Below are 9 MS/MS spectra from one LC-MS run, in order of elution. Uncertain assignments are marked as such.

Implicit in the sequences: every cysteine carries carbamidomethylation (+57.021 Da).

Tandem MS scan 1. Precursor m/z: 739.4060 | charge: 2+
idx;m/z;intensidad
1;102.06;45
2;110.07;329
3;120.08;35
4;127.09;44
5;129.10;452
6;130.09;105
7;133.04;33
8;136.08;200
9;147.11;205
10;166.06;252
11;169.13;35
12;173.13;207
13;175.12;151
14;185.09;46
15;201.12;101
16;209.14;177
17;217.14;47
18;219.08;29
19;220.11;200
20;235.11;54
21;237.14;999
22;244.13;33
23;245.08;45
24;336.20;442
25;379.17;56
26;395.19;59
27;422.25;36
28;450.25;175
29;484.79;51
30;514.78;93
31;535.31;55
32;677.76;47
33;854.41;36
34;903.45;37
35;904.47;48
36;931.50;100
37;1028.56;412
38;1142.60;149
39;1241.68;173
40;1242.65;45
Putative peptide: VHVNPPAEVSTSLK - 90%
Assignments: 102.06 [imm(E)], 110.07 [imm(H)], 129.10 [y1-H2O], 130.09 [y1-NH3], 147.11 [y1], 173.13 [internal SL-CO], 201.12 [internal SL], 209.14 [a2], 237.14 [b2], 336.20 [b3], 395.19 [internal PPAE], 422.25 [a4], 450.25 [b4], 514.78 [y10^2], 535.31 [y5], 931.50 [y9], 1028.56 [y10], 1142.60 [y11], 1241.68 [y12]

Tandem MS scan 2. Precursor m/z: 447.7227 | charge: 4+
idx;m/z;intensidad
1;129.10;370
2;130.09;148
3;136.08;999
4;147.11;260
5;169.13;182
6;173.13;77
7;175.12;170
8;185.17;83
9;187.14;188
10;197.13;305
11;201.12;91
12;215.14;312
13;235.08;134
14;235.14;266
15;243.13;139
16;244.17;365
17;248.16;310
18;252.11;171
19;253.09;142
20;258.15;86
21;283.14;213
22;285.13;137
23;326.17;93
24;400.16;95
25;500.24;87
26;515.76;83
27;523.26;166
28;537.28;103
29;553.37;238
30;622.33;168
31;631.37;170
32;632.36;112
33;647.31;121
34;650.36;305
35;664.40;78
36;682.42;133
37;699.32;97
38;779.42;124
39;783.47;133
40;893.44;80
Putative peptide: FYNHPVHFVFHDTK - 90%
Assignments: 129.10 [y1-H2O], 130.09 [y1-NH3], 136.08 [imm(Y)], 147.11 [y1], 248.16 [y2], 283.14 [a2], 400.16 [internal FHD], 500.24 [y4], 515.76 [y8^2], 647.31 [y5], 893.44 [y7]

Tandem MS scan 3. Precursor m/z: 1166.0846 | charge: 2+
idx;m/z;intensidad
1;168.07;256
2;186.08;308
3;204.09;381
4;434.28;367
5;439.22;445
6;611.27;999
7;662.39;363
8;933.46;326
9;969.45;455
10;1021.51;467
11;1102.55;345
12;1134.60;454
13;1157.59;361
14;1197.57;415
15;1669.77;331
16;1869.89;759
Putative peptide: KYGISLCQAILDETKGDYEK - 90%
Assignments: 439.22 [y3], 611.27 [y5], 662.39 [b6], 933.46 [b8-NH3], 969.45 [y8], 1021.51 [b9], 1134.60 [b10], 1197.57 [y10], 1669.77 [y14], 1869.89 [y16]

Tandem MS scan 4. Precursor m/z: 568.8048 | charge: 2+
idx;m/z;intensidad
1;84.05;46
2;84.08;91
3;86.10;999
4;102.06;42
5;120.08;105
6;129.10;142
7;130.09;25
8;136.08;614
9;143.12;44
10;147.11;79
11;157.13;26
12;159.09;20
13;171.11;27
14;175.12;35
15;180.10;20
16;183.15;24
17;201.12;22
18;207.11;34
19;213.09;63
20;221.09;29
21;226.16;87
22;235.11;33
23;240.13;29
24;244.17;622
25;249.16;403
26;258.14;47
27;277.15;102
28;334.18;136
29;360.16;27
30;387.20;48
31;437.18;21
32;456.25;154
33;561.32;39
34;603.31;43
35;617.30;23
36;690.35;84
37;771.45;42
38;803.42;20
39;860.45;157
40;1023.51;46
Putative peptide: IYGISFPDPK - 99%
Assignments: 84.08 [imm(K-NH3)], 86.10 [imm(L/I)], 120.08 [imm(F)], 129.10 [y1-H2O], 130.09 [y1-NH3], 136.08 [imm(Y)], 143.12 [internal GI-CO], 147.11 [y1], 171.11 [internal GI], 201.12 [internal IS], 207.11 [internal SF-CO], 213.09 [internal PD], 221.09 [internal YG], 226.16 [y2-H2O], 235.11 [internal SF], 240.13 [internal GIS-H2O], 244.17 [y2], 249.16 [a2], 258.14 [internal GIS], 277.15 [b2], 334.18 [b3], 360.16 [internal FPD], 456.25 [y4], 603.31 [y5], 690.35 [y6], 803.42 [y7], 860.45 [y8], 1023.51 [y9]

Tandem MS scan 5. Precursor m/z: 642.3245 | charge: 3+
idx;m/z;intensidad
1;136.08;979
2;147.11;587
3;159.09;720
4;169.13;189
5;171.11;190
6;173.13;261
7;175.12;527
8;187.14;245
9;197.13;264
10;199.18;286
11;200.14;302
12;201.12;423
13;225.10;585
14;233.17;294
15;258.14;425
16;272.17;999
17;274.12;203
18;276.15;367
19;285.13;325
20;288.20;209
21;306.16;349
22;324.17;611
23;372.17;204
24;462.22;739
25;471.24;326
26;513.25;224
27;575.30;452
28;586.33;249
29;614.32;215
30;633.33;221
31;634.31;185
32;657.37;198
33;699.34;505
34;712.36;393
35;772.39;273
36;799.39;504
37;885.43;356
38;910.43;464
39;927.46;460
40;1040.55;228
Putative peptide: VSHFLDWIQSHIGEEK - 99%
Assignments: 147.11 [y1], 159.09 [imm(W)], 171.11 [internal IG], 225.10 [internal SH], 258.14 [y2-H2O], 276.15 [y2], 285.13 [internal HF], 306.16 [b3-H2O], 324.17 [b3], 372.17 [internal SHF], 462.22 [y4], 471.24 [b4], 513.25 [internal HFLD], 575.30 [y5], 699.34 [b6], 712.36 [y6], 799.39 [y7], 885.43 [b7], 910.43 [y8-NH3], 927.46 [y8], 1040.55 [y9]

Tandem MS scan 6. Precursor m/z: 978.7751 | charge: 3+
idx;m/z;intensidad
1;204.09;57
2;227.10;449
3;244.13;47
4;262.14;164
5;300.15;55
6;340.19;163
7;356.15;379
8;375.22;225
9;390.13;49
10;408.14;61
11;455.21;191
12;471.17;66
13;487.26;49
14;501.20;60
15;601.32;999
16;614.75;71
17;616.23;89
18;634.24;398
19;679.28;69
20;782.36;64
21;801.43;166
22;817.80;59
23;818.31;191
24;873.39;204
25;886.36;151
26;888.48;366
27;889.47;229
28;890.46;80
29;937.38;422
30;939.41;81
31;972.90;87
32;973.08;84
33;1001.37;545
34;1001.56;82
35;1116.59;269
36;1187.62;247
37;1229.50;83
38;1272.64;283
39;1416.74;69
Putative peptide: YGM[Oxidation]RGM[Oxidation]SADPEEYDLADLSSLPEIDK - 90%
Assignments: 227.10 [internal PE], 244.13 [y2-H2O], 262.14 [y2], 300.15 [internal DLA], 340.19 [internal LPE], 356.15 [internal PEE], 375.22 [y3], 455.21 [internal PEID], 471.17 [internal DPEE], 501.20 [b9^2], 601.32 [y5], 634.24 [internal PEEYD], 801.43 [y7], 817.80 [b14^2], 886.36 [b8], 888.48 [y8], 937.38 [b9-CH4SO], 1001.37 [b9], 1001.56 [y9], 1116.59 [y10], 1187.62 [y11]

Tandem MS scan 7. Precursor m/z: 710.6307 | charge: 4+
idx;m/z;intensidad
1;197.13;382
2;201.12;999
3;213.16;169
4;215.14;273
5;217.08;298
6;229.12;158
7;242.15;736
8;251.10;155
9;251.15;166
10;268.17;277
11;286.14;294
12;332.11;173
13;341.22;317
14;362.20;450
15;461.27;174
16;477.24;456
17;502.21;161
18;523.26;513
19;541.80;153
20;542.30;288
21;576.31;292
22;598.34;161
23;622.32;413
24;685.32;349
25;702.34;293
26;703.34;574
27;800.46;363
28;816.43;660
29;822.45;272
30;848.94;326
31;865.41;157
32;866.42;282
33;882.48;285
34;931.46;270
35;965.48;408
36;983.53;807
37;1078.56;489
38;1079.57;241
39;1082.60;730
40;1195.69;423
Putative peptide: EVPVASGSGFIVSEDGLIVTNAHVVTNK - 90%
Assignments: 201.12 [a2], 229.12 [b2], 268.17 [internal PVA], 286.14 [internal DGL], 332.11 [internal SED], 362.20 [y3], 461.27 [y4], 541.80 [y10^2], 598.34 [y11^2], 622.32 [b7-H2O], 848.94 [y16^2], 882.48 [y8], 931.46 [b10], 983.53 [y9], 1082.60 [y10], 1195.69 [y11]

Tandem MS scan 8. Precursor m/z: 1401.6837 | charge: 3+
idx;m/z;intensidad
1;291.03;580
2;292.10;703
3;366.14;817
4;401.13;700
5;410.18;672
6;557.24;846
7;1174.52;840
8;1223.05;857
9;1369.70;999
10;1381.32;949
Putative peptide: ANSHFATAFYQHLADSKNNNDNIFLSPLSISTAFAM[Oxidation]TK - 60%
Assignments: 410.18 [b4], 557.24 [b5], 1369.70 [y13]

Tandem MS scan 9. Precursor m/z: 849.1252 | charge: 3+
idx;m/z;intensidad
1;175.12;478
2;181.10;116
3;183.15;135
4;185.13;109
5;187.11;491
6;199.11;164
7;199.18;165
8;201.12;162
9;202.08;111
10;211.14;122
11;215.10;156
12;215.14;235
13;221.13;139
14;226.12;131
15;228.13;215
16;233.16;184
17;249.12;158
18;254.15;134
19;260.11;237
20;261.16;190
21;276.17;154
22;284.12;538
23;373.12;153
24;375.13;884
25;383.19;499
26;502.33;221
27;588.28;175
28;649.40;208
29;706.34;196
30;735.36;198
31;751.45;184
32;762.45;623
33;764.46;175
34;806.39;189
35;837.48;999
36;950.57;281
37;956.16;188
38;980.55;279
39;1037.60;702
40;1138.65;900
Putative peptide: DVCVFLAPTFSGLTSISTFLLTR - 90%
Assignments: 175.12 [y1], 181.10 [internal PT-H2O], 185.13 [internal LA], 187.11 [a2], 199.11 [internal PT], 201.12 [internal SI], 215.10 [b2], 215.14 [internal LT], 221.13 [internal TF-CO], 233.16 [internal FL-CO], 249.12 [internal TF], 260.11 [internal VC], 261.16 [internal FL], 276.17 [y2], 375.13 [b3], 502.33 [y4], 649.40 [y5], 837.48 [y7], 950.57 [y8], 1037.60 [y9], 1138.65 [y10]

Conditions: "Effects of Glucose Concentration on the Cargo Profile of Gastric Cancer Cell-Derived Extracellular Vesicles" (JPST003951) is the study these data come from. The sample derives from Mus musculus. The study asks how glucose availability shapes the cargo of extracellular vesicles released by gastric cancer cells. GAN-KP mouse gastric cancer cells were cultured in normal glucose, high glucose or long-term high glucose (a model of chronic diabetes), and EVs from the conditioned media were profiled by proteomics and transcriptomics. Recorded for this sample: strain: GAN-KP gastric cancer cells; material: extracellular vesicles from conditioned medium. The proteins were cleaved with trypsin. The data come from Q Exactive.